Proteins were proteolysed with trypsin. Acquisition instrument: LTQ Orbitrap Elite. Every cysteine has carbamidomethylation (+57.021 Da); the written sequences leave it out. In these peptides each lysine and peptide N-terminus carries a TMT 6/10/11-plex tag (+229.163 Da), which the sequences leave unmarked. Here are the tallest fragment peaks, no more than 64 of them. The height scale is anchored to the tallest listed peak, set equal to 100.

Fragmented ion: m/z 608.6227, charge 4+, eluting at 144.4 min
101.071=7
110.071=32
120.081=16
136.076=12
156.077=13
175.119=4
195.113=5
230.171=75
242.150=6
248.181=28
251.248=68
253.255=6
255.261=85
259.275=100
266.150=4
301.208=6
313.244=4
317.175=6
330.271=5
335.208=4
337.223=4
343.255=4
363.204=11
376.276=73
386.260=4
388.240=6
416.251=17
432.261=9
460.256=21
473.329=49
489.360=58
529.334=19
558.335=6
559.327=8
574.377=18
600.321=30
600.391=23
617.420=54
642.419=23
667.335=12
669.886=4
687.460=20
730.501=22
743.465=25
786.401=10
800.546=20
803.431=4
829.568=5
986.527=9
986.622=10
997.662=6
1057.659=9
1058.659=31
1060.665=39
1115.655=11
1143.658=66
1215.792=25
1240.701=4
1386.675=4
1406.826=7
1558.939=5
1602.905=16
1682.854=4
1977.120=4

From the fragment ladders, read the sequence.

The neutral mass of the precursor (m/z 608.6227, 4+) is 2430.462 Da.

y ladder from the C-terminus, baseline water + proton = 19.018:
y1 376.276: +357.258 = K(+229.16)
y2 489.360: +113.084 = L/I
y3 617.420: +128.060 = Q
y4 730.501: +113.081 = L/I
y5 829.568: +99.067 = V
y7 997.662: +168.094 = a gap that fits A + P (order open)
How far from the last y ion to MH+? 1433.81 = an unresolved gap

b series | from N-terminus | start H+ (1.007):
b1 301.208: +300.201 = A with the terminal +229.16
b2 388.240: +87.032 = S
b4 600.321: +212.081 = a gap that fits D + P (order open)
b5 786.401: +186.080 = W
b6 1143.658: +357.257 = K(+229.16)
b7 1240.701: +97.043 = P
b ion 1602.905: +362.204 = an unresolved gap

The complement of y 997.662 lies 194.11 from b 1240.701: a mass that would fit P + P

These singly charged ions give only part of the sequence: AS<gap 212.081>WKP<gap 194.11><gap 168.094>VLQLK. Read L as L or I.

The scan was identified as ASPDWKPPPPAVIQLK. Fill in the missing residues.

PD weighs 212.080, for the gap of 212.081.
PP weighs 194.106, for the gap of 194.11.
PA weighs 168.090, for the gap of 168.094.
The peptide's calculated mass is 2430.461 Da.

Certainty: 99%
Fragment matches:
tag ion: 230.171
y1: 376.276
b6: 1143.658
y2: 489.360
y3: 617.420
b4: 600.321
y3-NH3: 600.391
y4: 730.501
int(PPPPA): 460.256
b11: 1602.905
int(PPPA): 363.204
a6: 1115.655
b5: 786.401
int(PPPPAV): 559.327
immonium Q: 101.071
b2: 388.240
b1: 301.208
y7: 997.662
y5: 829.568
int(PPA): 266.150
b7: 1240.701